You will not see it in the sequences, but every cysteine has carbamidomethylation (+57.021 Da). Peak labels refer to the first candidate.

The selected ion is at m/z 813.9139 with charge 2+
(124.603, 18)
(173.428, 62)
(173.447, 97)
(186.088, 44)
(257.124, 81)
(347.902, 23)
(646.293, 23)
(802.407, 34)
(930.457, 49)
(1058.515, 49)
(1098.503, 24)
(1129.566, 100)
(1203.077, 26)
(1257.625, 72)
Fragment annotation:
186.088: b2
257.124: b3
802.407: y6
930.457: y7
1058.515: y8
1129.566: y9
1257.625: y10
Plausible peptides:
  GQALQAQQEEQQLR (99%)
Calculated monoisotopic mass: 1625.8121 Da; Explained intensity: 61%; Cleavages seen: 7 of 13; Protein: Pericentrin (Pcnt, P48725); Position in protein: 2303-2316; Measured neutral mass: 1625.813 Da; Residues whose order the peaks leave open: G1-Q2, E9-R14

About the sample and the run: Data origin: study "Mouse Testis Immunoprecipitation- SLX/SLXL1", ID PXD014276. Sample origin: Mus musculus. Sample conditions: material: testis lysate; treatment: SLX/SLXL1 antibody immunoprecipitation. Cleaved with trypsin. Tandem mass spectra were obtained by HCD.